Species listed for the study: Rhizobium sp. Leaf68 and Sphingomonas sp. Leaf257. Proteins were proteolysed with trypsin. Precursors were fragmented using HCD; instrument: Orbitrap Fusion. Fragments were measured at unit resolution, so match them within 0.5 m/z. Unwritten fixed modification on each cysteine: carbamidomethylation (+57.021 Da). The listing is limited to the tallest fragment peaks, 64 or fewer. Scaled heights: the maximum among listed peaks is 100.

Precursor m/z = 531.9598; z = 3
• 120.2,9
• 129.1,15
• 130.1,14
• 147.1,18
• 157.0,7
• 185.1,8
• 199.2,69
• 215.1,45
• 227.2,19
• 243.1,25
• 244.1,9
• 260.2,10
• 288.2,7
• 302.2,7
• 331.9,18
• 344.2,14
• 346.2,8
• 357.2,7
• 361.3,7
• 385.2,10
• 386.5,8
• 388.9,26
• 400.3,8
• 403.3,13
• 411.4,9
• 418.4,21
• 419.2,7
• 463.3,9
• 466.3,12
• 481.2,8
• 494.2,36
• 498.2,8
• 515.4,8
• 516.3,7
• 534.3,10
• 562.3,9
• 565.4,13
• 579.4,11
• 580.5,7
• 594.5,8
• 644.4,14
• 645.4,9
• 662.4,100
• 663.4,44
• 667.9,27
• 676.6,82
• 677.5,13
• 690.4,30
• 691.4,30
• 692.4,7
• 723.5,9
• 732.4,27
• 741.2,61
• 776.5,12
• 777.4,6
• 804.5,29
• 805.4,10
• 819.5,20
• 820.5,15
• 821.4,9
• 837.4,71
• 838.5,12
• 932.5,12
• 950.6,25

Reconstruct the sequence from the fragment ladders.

A neutral mass of 1592.858 Da follows from the precursor at m/z 531.9598 with charge 3+.

y series from the C-terminal end, starting value H2O + H+ (19.018):
y1 147.1: +128.1 = K/Q
y2 260.2: +113.1 = L/I
y3 361.3: +101.1 = T
y4 418.4: +57.1 = G
y5 565.4: +147.0 = F
y6 662.4: +97.0 = P
From the last y ion to the whole peptide (MH+): 931.5 = an unresolved gap

b ladder, starting at 1.007 for a proton, read from the N-terminus:
b2 243.1: +242.1 = a gap, perhaps E + L/I, or K/Q + N
b4 562.3: +319.2 = a gap, perhaps R + Y
b5 691.4: +129.1 = E
b6 804.5: +113.1 = L/I
b7 932.5: +128.0 = K/Q

These steps get as far as {242.1}{319.2}EL(K/Q)PFGTL(K/Q), leaving the gaps open. L is written for L/I.

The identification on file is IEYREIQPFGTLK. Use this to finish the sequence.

242.1 Da is IE, whose residues add up to 242.127.
319.2 Da is YR, whose residues add up to 319.164.
The peptide's calculated mass is 1592.856 Da.

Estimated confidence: near certain, 99%
Annotation: 120.2 imm F, 129.1 y1-H2O, 147.1 y1, 215.1 a2, 243.1 b2, 260.2 y2, 331.9 y6++, 346.2 b5++, 361.3 y3, 400.3 y4-H2O, 418.4 y4, 419.2 y4 iso1, 494.2 y12+++, 515.4 b8++, 562.3 b4, 565.4 y5, 644.4 y6-H2O, 662.4 y6, 663.4 y6 iso1, 676.6 y11++, 691.4 b5, 692.4 b5 iso1, 741.2 y12++, 804.5 b6, 805.4 b6 iso1, 932.5 b7